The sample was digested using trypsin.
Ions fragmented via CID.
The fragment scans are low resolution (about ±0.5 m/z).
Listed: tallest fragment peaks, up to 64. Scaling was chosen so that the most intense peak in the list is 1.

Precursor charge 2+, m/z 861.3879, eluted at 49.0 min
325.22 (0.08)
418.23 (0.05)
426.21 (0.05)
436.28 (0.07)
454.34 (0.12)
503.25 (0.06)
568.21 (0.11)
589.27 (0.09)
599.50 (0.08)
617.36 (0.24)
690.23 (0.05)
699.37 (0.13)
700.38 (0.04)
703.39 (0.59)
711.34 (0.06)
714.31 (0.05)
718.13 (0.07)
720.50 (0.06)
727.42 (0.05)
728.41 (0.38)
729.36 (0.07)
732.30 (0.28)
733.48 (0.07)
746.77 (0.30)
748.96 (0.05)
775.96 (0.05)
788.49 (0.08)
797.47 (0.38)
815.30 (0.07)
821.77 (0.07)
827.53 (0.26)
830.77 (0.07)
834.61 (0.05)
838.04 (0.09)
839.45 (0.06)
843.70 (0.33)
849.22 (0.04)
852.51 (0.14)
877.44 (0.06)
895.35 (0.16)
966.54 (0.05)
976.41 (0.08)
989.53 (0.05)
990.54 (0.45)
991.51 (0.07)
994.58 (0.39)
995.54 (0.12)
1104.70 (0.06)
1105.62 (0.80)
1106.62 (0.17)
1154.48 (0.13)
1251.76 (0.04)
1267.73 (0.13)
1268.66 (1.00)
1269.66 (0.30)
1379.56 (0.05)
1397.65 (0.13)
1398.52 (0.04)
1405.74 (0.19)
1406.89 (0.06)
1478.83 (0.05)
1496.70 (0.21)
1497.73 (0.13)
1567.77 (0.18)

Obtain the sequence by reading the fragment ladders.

The precursor appears at m/z 861.3879 with charge 2+; its neutral mass is 1720.761 Da.

For the y series, read from the C-terminus and start from water plus a proton (19.018):
y(n) 325.22: +306.20 = a gap, left open
y(n) 728.41: +403.19 = a gap, left open
y(n) 827.53: +99.12 = V
y(n) 990.54: +163.01 = Y
y(n) 1105.62: +115.08 = D
y(n) 1268.66: +163.04 = Y
y(n) 1405.74: +137.08 = H
Going from the last y ion to the whole peptide (MH+): 316.03 = possibly C(+57.02) + R (order not shown)

Stepping through the b ions from the N-terminus, beginning from a proton (1.007):
b(n) 617.36: +616.35 = a gap, left open
b(n) 732.30: +114.94 = D
b(n) 895.35: +163.05 = Y
b(n) 994.58: +99.23 = V
b(n) 1154.48: +159.90 = C(+57.02)
b(n) 1397.65: +243.17 = possibly D + K/Q, or E + N, or G + W, or R + S (order not shown)
b(n) 1496.70: +99.05 = V
b(n) 1567.77: +71.07 = A
Last b ion to MH+ minus water: 135.99 = a gap, left open

Result: <gap 316.03>HYDYVC[Carbamidomethyl]<gap 243.17>VA<gap 135.99>, incomplete where a mass is shown.

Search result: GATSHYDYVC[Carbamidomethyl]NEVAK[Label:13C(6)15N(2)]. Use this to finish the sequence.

- GATS: calculated 316.138, observed 316.03
- NE: calculated 243.086, observed 243.17
- K[Label:13C(6)15N(2)]: calculated 136.109, observed 135.99
Calculated mass 1720.761 Da; observed 1720.761 Da.

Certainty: 99%
Interpreted peaks: 325.22: y3 +VAK[Label:13C(6)15N(2)], 728.41: y6 +C[Carbamidomethyl]NE, 827.53: y7 +V, 990.54: y8 +Y, 1105.62: y9 +D, 1268.66: y10 +Y, 1405.74: y11 +H, 703.39: y11++, 797.47: y13++ +TS, 617.36: b6, 732.30: b7 +D, 895.35: b8 +Y, 994.58: b9 +V, 1154.48: b10 +C[Carbamidomethyl], 1397.65: b12 +NE, 699.37: b12++, 1496.70: b13 +V, 1567.77: b14 +A, 711.34: y6-NH3, 788.49: y13-H2O++, 599.50: b6-H2O, 714.31: b7-H2O, 877.44: b8-H2O, 976.41: b9-H2O, 1379.56: b12-H2O, 1478.83: b13-H2O, 426.21: a5, 589.27: a6, 966.54: a9, 454.34: b5 or y4, 852.51: precursor-H2O++, 729.36: y6 isotope, 733.48: b7 isotope, 991.51: y8 isotope, 995.54: b9 isotope, 1106.62: y9 isotope, 1269.66: y10 isotope, 1398.52: b12 isotope, 1406.89: y11 isotope, 1497.73: b13 isotope